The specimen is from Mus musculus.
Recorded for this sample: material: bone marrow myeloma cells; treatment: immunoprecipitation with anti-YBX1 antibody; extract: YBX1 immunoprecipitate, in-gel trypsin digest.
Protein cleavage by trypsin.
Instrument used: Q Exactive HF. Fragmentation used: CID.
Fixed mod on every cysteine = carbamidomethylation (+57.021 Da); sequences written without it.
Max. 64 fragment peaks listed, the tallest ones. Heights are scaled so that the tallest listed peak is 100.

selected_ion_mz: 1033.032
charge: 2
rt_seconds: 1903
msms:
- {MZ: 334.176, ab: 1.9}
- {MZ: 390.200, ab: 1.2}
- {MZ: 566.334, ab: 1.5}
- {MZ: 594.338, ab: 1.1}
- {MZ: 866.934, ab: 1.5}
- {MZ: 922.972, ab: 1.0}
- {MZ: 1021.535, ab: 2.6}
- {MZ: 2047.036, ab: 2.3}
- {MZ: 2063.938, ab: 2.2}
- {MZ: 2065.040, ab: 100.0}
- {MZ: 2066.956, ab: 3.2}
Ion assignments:
1021.535	y10+
922.972	y17++
334.176	b3+
594.338	b5+
566.334	a5+
2065.040	precursor+
Candidate peptides: {"GYIFLEYASPAHAVDAVKN": "low, 60%", "something else": "low, 40%"}
Measured neutral mass: 2064.049 Da